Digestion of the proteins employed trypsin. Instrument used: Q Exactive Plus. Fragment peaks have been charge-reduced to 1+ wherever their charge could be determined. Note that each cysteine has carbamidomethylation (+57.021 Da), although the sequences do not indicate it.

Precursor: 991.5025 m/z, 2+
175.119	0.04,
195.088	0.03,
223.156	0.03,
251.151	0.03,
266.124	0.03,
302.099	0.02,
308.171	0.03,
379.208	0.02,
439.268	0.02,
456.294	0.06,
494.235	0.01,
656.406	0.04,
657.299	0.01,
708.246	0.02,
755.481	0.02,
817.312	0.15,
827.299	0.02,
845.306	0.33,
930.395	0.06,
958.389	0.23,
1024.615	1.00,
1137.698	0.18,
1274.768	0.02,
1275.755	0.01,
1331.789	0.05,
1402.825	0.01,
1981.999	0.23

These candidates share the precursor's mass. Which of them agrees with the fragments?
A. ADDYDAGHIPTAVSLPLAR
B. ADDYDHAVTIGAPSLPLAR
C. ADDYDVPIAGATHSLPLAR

Select A (ADDYDAGHIPTAVSLPLAR). Number of matched b and y ions: 13 for A, 5 for B and 5 for C.

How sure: 0.99
Annotated peaks:
175.119	y1
195.088	int GH
223.156	int HI-28
251.151	int HI
266.124	int AGH
302.099	b3
308.171	int GHI
379.208	int AGHI
439.268	y4-17
456.294	y4
656.406	y6
708.246	b7
755.481	y7
817.312	a8
827.299	b8-18
845.306	b8
930.395	a9
958.389	b9
1024.615	y10
1137.698	y11
1274.768	y12
1331.789	y13
1402.825	y14
1981.999	prec